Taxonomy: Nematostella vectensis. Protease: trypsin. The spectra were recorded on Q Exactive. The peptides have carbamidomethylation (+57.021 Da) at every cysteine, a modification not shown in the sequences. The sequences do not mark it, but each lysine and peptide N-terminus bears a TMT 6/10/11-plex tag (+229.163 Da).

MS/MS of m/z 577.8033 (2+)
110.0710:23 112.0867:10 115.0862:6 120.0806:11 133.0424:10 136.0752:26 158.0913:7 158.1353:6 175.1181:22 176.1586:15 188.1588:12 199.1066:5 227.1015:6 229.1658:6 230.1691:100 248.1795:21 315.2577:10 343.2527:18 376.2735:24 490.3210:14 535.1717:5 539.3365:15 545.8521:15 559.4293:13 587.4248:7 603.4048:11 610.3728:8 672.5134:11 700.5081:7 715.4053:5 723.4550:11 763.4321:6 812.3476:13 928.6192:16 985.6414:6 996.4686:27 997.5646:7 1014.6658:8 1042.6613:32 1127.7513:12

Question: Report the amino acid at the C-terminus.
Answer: Arginine (R)

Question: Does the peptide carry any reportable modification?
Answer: No modifications to list.

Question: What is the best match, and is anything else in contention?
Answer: LFLCGCR
Probability correct: 98%

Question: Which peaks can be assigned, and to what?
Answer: 230.1691 -> cleaved tag, 175.1181 -> y1, 343.2527 -> b1, 490.3210 -> b2, 812.3476 -> y6, 120.0806 -> imm(F), 603.4048 -> b3, 315.2577 -> a1, 133.0424 -> imm(C(cam)), 112.0867 -> imm(R-NH3), 158.0913 -> y1-NH3, 763.4321 -> b4, 535.1717 -> y4-NH3

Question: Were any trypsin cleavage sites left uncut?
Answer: No site was missed.

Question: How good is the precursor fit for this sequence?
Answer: The calculated m/z equals 577.8042; accordingly, the error equals -1.6 ppm.

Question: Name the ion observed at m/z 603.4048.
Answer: What appears at m/z 603.4048 is b3, namely the first 3 residues (LFL), charge 1+.